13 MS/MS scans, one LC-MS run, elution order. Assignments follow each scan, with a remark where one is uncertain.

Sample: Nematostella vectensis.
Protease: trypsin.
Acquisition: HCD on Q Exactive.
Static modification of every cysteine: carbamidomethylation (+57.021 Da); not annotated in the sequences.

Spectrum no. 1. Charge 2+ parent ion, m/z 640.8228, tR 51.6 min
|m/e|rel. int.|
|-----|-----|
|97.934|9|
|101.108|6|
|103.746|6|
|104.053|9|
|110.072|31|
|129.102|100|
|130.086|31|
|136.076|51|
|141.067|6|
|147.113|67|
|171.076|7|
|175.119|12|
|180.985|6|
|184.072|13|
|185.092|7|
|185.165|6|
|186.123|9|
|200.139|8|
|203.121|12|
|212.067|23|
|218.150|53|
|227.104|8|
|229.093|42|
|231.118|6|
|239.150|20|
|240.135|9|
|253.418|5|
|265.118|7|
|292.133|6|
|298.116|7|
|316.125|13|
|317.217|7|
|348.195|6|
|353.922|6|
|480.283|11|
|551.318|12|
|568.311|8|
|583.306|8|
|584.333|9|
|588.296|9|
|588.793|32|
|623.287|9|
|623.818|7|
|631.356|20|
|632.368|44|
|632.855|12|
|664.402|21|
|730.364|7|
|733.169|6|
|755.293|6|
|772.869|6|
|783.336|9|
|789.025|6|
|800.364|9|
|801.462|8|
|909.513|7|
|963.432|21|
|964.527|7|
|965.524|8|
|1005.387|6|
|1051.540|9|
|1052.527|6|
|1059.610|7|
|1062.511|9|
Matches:
1. NNSYHLAYVAK via the M+1 peak | 0.99
Mods: none
Protein match: Tudor domain-containing protein (NEMVEDRAFT_v1g246510, A7SP53)
Position in protein: 1705-1715
Precursor neutral mass: 1279.631 Da (M+1 peak)
Stretches of unproven order: none
Annotated peaks: 129.102 y(1)-H2O, 147.113 y(1), 218.150 y(2), 136.076 Y immonium, 229.093 b(2), 110.072 H immonium, 130.086 y(1)-NH3, 212.067 b(2)-NH3, 963.432 b(8), 664.402 y(6), 316.125 b(3), 551.318 y(5), 480.283 y(4), 800.364 b(7), 783.336 b(7)-NH3, 1062.511 b(9), 801.462 y(7), 583.306 y(10)^2, 200.139 y(2)-H2O, 965.524 y(8)+i, 317.217 y(3), 964.527 y(8), 298.116 b(3)-H2O, 101.108 K immonium, 348.195 int. LAY

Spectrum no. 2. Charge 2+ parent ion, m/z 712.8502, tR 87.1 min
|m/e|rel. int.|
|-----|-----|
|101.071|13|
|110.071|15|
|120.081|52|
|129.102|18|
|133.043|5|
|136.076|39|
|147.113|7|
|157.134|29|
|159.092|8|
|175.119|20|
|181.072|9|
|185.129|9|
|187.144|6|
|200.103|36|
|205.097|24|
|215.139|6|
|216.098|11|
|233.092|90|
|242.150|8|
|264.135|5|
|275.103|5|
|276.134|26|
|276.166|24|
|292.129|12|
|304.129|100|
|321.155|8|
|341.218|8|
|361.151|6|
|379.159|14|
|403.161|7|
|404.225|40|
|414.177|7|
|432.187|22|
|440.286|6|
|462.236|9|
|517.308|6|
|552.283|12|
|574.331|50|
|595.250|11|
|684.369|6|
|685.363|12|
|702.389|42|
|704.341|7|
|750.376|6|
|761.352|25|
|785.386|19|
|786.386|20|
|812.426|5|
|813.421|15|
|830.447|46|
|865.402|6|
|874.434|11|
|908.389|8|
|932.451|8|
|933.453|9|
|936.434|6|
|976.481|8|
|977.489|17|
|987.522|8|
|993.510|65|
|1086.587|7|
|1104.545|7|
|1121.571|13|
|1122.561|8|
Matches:
1. [+27.9949]-GFAQYQQGIQTR | 0.85
Mods: formylation on the N-terminus
Protein match: Vitellogenin (NEMVEDRAFT_v1g205229, A7S177)
Position in protein: 371-382
Precursor neutral mass: 1423.686 Da
Stretches of unproven order: G1-F2
Annotated peaks: 304.129 b(3), 233.092 b(2), 993.510 y(8), 120.081 F immonium, 574.331 y(5), 830.447 y(7), 702.389 y(6), 404.225 y(3), 136.076 Y immonium, 200.103 int. AQ, 276.134 a(3), 276.166 y(2), 205.097 a(2), 432.187 b(4), 175.119 y(1), 813.421 y(7)-NH3, 101.071 Q immonium, 1121.571 y(9), 292.129 int. QY, 685.363 y(6)-NH3, 552.283 y(9)-H2O^2, 595.250 b(5), 242.150 int. IQ, 976.481 y(8)-NH3, 908.389 b(8), 1104.545 y(9)-NH3, 704.341 prec-NH3^2, 414.177 b(4)-H2O, 517.308 y(4), 264.135 int. QY-CO

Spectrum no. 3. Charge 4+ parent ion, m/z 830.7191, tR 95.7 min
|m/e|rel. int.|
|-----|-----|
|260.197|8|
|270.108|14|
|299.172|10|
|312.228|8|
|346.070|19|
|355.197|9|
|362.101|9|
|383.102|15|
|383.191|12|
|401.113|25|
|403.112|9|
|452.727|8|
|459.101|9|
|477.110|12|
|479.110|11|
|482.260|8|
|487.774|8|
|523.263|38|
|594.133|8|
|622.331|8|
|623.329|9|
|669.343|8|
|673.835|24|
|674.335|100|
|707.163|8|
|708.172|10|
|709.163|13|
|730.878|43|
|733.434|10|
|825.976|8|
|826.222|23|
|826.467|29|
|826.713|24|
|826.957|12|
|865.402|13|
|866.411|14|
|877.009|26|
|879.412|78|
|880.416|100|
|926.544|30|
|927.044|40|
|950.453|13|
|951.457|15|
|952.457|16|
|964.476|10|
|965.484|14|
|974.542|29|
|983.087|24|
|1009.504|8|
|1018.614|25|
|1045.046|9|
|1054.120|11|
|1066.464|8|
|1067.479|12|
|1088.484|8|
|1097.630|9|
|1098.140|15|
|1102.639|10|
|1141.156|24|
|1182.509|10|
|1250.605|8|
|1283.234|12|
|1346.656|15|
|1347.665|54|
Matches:
1. QAVVDKNPSVSSAALVSSLHLLKPNFDVVKR via the M+1 peak | 0.85
Mods: none
Protein match: Coatomer subunit gamma (NEMVEDRAFT_v1g186367, A7S6Q5)
Position in protein: 146-176
Precursor neutral mass: 3318.847 Da (M+1 peak)
Stretches of unproven order: Q1-V3, V4-V10, S17-L19, H20-L22, P24-R31
Annotated peaks: 927.044 y(16)^2+i, 926.544 y(16)^2, 974.542 y(8), 877.009 y(15)^2, 1018.614 y(18)^2, 1141.156 y(21)^2, 983.087 y(17)^2, 1098.140 y(20)^2+i, 1054.120 y(19)^2, 299.172 b(3), 1102.639 y(9), 733.434 y(12)^2, 1097.630 y(20)^2, 669.343 b(14)-NH3^2, 487.774 y(8)^2

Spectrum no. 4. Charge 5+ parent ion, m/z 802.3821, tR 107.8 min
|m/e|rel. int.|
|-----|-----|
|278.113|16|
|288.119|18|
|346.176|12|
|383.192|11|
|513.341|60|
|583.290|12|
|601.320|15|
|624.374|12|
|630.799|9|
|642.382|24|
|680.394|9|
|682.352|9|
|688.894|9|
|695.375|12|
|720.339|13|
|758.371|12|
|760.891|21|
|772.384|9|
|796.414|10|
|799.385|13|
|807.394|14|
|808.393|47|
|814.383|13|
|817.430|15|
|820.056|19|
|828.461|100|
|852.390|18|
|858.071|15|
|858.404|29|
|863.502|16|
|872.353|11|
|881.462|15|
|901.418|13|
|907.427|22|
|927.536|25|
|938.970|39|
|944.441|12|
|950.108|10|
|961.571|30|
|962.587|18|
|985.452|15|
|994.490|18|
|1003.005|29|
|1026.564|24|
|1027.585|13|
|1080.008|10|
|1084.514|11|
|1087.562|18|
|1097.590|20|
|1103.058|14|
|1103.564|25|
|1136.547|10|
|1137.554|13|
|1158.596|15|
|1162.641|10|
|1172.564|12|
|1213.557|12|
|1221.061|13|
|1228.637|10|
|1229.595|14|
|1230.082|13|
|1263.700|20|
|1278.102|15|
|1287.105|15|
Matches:
1. QKHFQGGQWYGVDINREDIADN[+0.9840]FEACVWEPAVVK via the M+1 peak | 0.75
2. QKHFQGGQWYGVDINREDIADNFEACVWEPAVVK via the M+2 peak | 0.10
Deamidation and a 13C precursor both add about 1 Da.
Protein match: T-complex protein 1 subunit eta (NEMVEDRAFT_v1g238513, A7RIF0)
Position in protein: 465-498
Precursor neutral mass: 4006.874 Da (M+1 peak)
Annotated peaks for the first candidate: 828.461 y(7), 513.341 y(5), 858.404 b(22)^3, 927.536 y(8), 642.382 y(6), 907.427 b(23)^3, 820.056 b(21)^3, 1087.562 y(9), 1158.596 y(10), 1278.102 b(22)-H2O^2, 1287.105 b(22)^2, 1229.595 b(21)^2, 720.339 b(18)^3, 1230.082 y(21)-NH3^2, 814.383 b(14)-NH3^2, 1221.061 b(21)-NH3^2, 624.374 y(6)-H2O, 383.192 b(7)-H2O^2, 1080.008 b(18)^2, 1136.547 b(19)^2, 630.799 b(10)^2

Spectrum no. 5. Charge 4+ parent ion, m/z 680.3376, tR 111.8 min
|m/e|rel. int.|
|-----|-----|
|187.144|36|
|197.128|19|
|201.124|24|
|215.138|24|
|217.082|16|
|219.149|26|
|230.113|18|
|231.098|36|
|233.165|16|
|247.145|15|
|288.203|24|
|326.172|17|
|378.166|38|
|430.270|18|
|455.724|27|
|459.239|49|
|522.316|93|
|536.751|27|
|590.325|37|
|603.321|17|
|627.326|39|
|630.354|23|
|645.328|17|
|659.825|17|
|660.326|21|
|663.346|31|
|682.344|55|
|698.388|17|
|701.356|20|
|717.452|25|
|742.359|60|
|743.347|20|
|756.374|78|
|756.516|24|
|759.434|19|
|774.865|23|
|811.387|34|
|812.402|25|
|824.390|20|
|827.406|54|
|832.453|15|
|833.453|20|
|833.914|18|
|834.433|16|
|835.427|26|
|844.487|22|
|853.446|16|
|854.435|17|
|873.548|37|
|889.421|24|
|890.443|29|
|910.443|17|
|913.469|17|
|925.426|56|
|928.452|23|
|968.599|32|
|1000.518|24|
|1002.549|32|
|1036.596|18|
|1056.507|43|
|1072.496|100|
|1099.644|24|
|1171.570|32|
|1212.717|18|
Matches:
1. KGCLPAEATQLTEFVFNECPHLR via the M+1 peak | 0.99
Mods: only the fixed ones
Protein match: Pyridoxal phosphate homeostasis protein (NEMVEDRAFT_v1g178404, A7RIJ0)
Position in protein: 146-168
Precursor neutral mass: 2717.321 Da (M+1 peak)
Stretches of unproven order: K1-L4, P5-A6, T12-E13, P20-H21, L22-R23
Annotated peaks: 1072.496 y(8), 522.316 y(4), 756.374 b(7), 925.426 y(7), 682.344 y(5), 827.406 b(8), 459.239 b(4), 1056.507 b(10), 627.326 b(6), 378.166 int. TEF, 187.144 int. LT-CO, 231.098 int. TE, 811.387 y(6), 1171.570 y(9), 455.724 b(9)-H2O^2, 536.751 y(8)^2, 219.149 int. FV-CO, 288.203 y(2), 215.138 int. LT, 774.865 y(12)^2, 928.452 b(9), 660.326 y(10)^2+i, 197.128 int. LT-H2O, 230.113 int. TQ, 910.443 b(9)-H2O, 659.825 y(10)^2, 247.145 int. FV

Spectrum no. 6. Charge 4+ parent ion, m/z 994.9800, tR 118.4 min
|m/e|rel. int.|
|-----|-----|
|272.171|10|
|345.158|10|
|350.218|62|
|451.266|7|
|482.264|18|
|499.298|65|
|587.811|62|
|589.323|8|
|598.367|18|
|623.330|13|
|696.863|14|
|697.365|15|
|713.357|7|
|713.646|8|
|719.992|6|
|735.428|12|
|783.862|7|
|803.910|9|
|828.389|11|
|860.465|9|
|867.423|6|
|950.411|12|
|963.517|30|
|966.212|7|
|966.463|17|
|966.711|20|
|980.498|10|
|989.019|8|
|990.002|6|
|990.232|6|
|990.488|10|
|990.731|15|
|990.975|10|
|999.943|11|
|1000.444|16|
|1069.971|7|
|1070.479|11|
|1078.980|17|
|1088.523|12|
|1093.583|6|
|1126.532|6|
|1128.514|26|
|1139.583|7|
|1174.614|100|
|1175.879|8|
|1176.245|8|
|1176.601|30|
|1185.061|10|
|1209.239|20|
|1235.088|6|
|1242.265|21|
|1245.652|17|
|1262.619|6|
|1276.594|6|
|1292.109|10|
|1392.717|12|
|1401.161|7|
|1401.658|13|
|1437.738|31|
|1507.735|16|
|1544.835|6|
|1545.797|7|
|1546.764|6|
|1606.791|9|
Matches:
1. IHVTFDDGDKVSHDMSDVSAVLVDFAPNPMHVPVGAR via the M+2 peak | 0.99
Mods: none
Protein match: Tudor domain-containing protein (NEMVEDRAFT_v1g248415, A7T0X8)
Position in protein: 320-356
Precursor neutral mass: 3975.891 Da (M+2 peak)
Stretches of unproven order: F5-D6, G8-D9, K10-H13, S16-D17, S19-A20, V21-L22, P27-N28, P29-M30, P33-R37
Annotated peaks: 1174.614 y(11), 499.298 y(5), 350.218 b(3), 587.811 y(11)^2, 963.517 y(9), 1242.265 y(35)^3, 1209.239 y(34)^3, 966.711 y(36)^4+2i, 482.264 y(9)^2, 598.367 y(6), 1245.652 y(12), 1078.980 b(20)^2, 966.463 y(36)^4+i, 1507.735 y(14), 1000.444 b(9), 990.731 prec-NH3^4+2i, 697.365 y(13)^2+i, 696.863 y(13)^2, 1401.658 b(26)^2+i, 623.330 y(12)^2, 1392.717 y(13), 950.411 b(17)^2, 735.428 y(7), 999.943 b(18)^2, 1070.479 b(20)-NH3^2, 828.389 b(7), 1185.061 b(22)^2, 990.975 prec-NH3^4+3i, 1292.109 b(24)^2, 980.498 y(19)-NH3^2, 990.488 prec-NH3^4+i, 803.910 y(15)^2, 989.019 y(19)^2, 713.357 b(6), 1069.971 b(20)-H2O^2, 1401.161 b(26)^2, 451.266 b(4), 1139.583 y(22)^2, 966.212 y(36)^4, 783.862 b(14)^2, 1126.532 b(31)^3, 1262.619 y(24)^2, 990.232 prec-NH3^4

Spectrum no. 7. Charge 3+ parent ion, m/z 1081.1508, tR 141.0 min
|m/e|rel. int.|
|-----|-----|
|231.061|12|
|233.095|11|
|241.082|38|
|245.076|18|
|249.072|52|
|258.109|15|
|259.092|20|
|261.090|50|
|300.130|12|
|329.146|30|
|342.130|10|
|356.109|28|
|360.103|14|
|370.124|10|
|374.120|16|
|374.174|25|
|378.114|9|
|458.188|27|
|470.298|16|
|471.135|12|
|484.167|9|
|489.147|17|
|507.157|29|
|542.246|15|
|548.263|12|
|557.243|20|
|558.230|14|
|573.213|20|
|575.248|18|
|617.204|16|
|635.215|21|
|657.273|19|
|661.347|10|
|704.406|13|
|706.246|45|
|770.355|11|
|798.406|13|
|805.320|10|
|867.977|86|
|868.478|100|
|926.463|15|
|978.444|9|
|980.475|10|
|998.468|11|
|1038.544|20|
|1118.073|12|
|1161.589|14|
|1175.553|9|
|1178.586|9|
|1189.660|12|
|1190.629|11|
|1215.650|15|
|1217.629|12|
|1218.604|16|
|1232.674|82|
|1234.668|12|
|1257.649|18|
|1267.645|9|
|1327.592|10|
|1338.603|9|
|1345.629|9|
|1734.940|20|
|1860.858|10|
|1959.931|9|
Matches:
1. MELSNPSELDDLLDEEAYKELVAQEEDD via the M+2 peak | 0.90
Mods: none
Protein match: Glycine cleavage system H protein (NEMVEDRAFT_v1g81576, A7RHF2)
Position in protein: 99-126
Precursor neutral mass: 3240.431 Da (M+2 peak)
Stretches of unproven order: M1-E2, S4-N5, P6-A17, Y18-L21
Annotated peaks: 249.072 y(2), 261.090 b(2), 706.246 y(6), 329.146 int. AQE, 507.157 y(4), 356.109 int. DEE-H2O, 458.188 int. AQEE, 374.174 b(3), 635.215 y(5), 557.243 b(5)-H2O, 657.273 int. PSELDD, 575.248 b(5), 489.147 y(4)-H2O, 374.120 int. DEE, 617.204 y(5)-H2O, 470.298 int. KELV, 542.246 int. PSELD, 360.103 y(3)-H2O, 231.061 y(2)-H2O, 233.095 a(2), 805.320 y(7), 378.114 y(3), 1338.603 y(11)

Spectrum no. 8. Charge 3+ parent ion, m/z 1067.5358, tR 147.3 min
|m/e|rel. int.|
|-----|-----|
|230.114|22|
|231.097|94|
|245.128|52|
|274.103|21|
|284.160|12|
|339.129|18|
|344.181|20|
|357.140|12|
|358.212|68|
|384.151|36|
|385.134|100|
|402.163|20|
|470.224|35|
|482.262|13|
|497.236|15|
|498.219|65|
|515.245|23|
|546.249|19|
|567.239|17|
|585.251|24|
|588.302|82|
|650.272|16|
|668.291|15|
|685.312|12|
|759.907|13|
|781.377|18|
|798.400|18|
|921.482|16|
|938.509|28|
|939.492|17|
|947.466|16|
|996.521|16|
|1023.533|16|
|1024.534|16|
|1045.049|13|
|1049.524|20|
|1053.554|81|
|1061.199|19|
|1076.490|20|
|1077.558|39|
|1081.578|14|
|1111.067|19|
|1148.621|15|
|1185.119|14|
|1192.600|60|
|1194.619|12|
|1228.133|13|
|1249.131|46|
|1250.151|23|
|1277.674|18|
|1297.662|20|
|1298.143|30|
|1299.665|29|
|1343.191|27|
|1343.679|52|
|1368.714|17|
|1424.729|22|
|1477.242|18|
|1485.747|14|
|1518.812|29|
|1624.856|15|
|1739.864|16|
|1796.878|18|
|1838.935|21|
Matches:
1. QTGDLSTIYDPAVVDSLFEARPHVPFLPD via the M+1 peak | 0.99
Mods: none
Protein match: acetate--CoA ligase (NEMVEDRAFT_v1g184779, A7S2B4)
Position in protein: 662-690
Precursor neutral mass: 3199.586 Da (M+1 peak)
Stretches of unproven order: Q1-T2, G3-D4, P11-V13, S16-L17, A20-R21, P22-V24, P25-F26, P28-D29
Annotated peaks: 385.134 b(4)-NH3, 231.097 y(2), 588.302 y(5), 1053.554 y(19)^2, 358.212 int. PFL, 498.219 b(5)-NH3, 1192.600 y(21)^2, 245.128 int. PF, 1249.131 y(22)^2, 384.151 b(4)-H2O, 1298.143 b(24)-NH3^2, 1299.665 y(23)^2, 1343.191 y(24)^2, 585.251 b(6)-NH3, 515.245 b(5), 230.114 b(2), 1424.729 y(12), 274.103 int. TGD, 1838.935 y(16), 344.181 y(3), 402.163 b(4), 1076.490 b(10)-H2O, 1061.199 prec-H2O^3, 1111.067 y(20)^2, 1277.674 y(11), 798.400 b(8)-H2O, 1477.242 y(27)-NH3^2, 921.482 y(8), 1739.864 y(15), 996.521 y(18)-NH3^2, 1624.856 y(14), 1148.621 y(10), 497.236 b(5)-H2O, 1485.747 y(27)^2, 482.262 int. PAVVD, 1045.049 y(19)-NH3^2, 685.312 b(7)-H2O

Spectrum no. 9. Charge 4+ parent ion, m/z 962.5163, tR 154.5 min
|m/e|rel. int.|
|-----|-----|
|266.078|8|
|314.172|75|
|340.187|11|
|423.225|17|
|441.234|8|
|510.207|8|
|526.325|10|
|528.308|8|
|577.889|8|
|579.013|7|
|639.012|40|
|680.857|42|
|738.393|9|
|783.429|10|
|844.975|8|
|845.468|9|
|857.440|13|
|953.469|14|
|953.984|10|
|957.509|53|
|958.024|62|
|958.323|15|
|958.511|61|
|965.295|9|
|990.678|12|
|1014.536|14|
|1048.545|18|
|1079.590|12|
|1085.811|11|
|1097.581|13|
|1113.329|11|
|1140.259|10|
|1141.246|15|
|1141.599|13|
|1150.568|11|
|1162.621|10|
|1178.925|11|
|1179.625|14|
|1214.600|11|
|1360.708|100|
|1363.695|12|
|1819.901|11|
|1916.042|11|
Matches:
1. IAELEMGLLHLQQNIDIPEITLPIHQYITMMVK via the M+2 peak | 0.50
2. IAELEMGLLHLQQN[+0.9840]IDIPEITLPIHQYITMMVK via the M+1 peak | 0.05
Deamidation and a 13C precursor both add about 1 Da.
Precursor neutral mass: 3846.036 Da (M+2 peak)
Annotated peaks for the first candidate: 1360.708 y(11), 314.172 b(3), 957.509 y(16)^2, 680.857 y(11)^2, 857.440 b(8), 1079.590 b(28)^3, 340.187 int. IPE, 1150.568 y(9), 1140.259 y(29)^3, 441.234 int. PEIT

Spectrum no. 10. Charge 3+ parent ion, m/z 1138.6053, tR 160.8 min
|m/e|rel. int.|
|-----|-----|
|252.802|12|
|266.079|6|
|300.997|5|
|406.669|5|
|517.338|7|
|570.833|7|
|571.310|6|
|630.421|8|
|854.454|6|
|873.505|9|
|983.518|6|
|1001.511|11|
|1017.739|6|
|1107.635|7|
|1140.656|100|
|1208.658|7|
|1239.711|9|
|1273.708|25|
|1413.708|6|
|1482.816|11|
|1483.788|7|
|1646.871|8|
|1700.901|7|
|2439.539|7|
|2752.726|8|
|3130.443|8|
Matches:
1. ETSLKEALEPLVECIAFNEVPAVLLMQNVR via the M+1 peak | 0.60
Precursor neutral mass: 3412.794 Da (M+1 peak)
Annotated peaks: 1140.656 y(10), 1482.816 y(13), 1001.511 b(9), 873.505 y(7), 1239.711 y(11), 1700.901 y(15), 570.833 y(10)^2, 854.454 b(8)-H2O, 983.518 b(9)-H2O

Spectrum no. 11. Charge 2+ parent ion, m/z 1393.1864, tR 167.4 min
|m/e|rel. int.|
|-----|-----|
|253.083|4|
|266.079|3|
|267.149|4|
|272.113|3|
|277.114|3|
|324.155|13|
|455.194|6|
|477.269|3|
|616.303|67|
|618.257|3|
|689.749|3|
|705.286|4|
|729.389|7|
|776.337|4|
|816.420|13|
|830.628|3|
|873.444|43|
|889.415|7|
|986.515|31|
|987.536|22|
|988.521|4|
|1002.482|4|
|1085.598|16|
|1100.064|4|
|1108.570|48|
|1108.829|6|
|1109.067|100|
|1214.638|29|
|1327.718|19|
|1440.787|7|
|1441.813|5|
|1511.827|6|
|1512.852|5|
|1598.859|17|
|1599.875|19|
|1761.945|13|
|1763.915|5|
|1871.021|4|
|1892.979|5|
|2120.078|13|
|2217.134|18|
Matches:
1. FFEGSPPEMYSALIEVLGSLPENTR via the M+2 peak | 0.99
Mods: none
Protein match: hydroxyacylglutathione hydrolase (NEMVEDRAFT_v1g84777, A7RKI7)
Position in protein: 143-167
Precursor neutral mass: 2784.358 Da (M+2 peak)
Stretches of unproven order: F1-S5, P6-E8, P21-R25
Annotated peaks: 1109.067 y(20)^2+i, 616.303 y(5), 1108.570 y(20)^2, 873.444 y(8), 986.515 y(9), 1214.638 y(11), 1599.875 y(15)+i, 1327.718 y(12), 1598.859 y(15), 1085.598 y(10), 816.420 y(7), 1761.945 y(16), 324.155 int. PPE, 729.389 y(6), 1440.787 y(13), 455.194 int. PPEM, 1511.827 y(14), 1892.979 y(17), 705.286 int. PPEMYS, 1100.064 y(20)-NH3^2, 267.149 a(2), 618.257 int. PPEMY

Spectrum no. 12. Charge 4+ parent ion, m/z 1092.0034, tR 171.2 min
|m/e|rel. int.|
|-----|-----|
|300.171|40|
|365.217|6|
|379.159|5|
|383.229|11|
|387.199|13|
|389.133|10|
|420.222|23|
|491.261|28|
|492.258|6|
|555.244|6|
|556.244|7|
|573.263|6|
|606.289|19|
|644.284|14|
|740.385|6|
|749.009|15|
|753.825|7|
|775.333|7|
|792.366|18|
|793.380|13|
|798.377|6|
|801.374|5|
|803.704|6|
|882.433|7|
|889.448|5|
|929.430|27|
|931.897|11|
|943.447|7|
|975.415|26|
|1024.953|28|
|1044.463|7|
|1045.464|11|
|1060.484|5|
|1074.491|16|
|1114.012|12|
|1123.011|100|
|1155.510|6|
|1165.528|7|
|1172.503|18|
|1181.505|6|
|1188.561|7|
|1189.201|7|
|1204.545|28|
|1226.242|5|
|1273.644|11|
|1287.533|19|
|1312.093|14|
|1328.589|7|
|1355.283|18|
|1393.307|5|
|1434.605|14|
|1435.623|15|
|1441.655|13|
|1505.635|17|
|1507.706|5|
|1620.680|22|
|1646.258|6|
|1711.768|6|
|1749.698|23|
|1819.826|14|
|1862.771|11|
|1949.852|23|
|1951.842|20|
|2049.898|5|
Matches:
1. WISADDLAAMYKDFISQYPVVSIEDAFDQDHWDAWSK via the M+2 peak | 0.95
2. WISADDLAAMYKDFISQ[+0.9840]YPVVSIEDAFDQDHWDAWSK via the M+1 peak | 0.05
Deamidation and a 13C precursor both add about 1 Da.
Mods: none
Protein match: Enolase (NEMVEDRAFT_v1g229475, A7S5Z0)
Position in protein: 271-307
Precursor neutral mass: 4363.984 Da (M+2 peak)
Stretches of unproven order: W1-I2, A4-D5, D6-L7, Y11-I15, S16-Q17, P19-V20, W35-K37
Annotated peaks for the first candidate: 1123.011 y(19)^2, 300.171 b(2), 1204.545 y(20)^2, 1024.953 y(17)^2, 491.261 y(4), 929.430 y(7), 975.415 y(16)^2, 420.222 y(3), 1949.852 y(16), 1749.698 y(14), 1620.680 y(13), 1287.533 y(10), 606.289 y(5), 1355.283 y(35)^3, 792.366 y(6), 1172.503 y(9), 1505.635 y(12), 1074.491 b(10), 749.009 y(19)^3, 1434.605 y(11), 1312.093 y(22)^2, 644.284 y(10)^2, 387.199 b(3), 1114.012 y(19)-H2O^2, 931.897 y(15)^2, 1045.464 y(8)+i, 383.229 int. PVVS, 1862.771 y(15), 943.447 b(9), 775.333 y(6)-NH3, 1044.463 y(8), 573.263 b(5), 379.159 int. SQY, 801.374 b(7)

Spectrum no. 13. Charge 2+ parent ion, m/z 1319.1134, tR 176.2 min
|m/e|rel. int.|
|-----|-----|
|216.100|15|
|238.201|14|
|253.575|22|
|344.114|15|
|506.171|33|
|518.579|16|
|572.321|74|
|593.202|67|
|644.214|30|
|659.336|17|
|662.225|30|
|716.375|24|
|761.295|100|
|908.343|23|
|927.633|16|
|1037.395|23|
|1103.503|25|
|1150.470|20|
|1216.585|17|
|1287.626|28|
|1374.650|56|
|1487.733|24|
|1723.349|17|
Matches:
1. CFSQ[-17.0265]SSVEEIISALEEEGSPWAAK | 0.40
Precursor neutral mass: 2636.212 Da
Annotated peaks: 761.295 b(7)-H2O, 572.321 y(5), 593.202 b(5), 1374.650 y(13), 506.171 b(4), 662.225 b(6)-H2O, 1287.626 y(12), 1103.503 y(10), 1487.733 y(14), 716.375 y(7), 908.343 b(8), 1037.395 b(9), 1150.470 b(10), 1216.585 y(11)